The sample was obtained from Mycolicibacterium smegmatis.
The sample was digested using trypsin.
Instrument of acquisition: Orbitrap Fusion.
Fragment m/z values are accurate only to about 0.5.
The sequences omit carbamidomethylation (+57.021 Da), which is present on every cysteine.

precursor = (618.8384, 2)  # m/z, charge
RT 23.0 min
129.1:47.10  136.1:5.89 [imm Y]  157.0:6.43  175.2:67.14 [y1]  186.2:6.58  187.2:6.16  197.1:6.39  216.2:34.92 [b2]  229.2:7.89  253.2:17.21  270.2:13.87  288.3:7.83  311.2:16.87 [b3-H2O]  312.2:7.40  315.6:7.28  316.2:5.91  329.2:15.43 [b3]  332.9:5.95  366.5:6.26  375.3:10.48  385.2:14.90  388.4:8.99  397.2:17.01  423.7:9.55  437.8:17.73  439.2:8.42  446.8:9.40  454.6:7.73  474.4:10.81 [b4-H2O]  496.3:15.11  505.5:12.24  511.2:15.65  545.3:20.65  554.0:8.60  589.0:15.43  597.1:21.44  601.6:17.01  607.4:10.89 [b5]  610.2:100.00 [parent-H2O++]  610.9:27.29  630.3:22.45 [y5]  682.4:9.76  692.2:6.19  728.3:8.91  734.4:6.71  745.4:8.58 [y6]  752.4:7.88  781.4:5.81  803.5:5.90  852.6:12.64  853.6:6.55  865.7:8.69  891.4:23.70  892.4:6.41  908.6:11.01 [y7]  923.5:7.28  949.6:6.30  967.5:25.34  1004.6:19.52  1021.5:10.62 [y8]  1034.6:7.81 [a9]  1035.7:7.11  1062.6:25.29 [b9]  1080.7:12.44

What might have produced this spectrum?
SKLYDEAVRR, 99%

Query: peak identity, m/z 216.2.
m/z 216.2 is labelled b2, which refers to the first 2 residues (SK), charge 1+.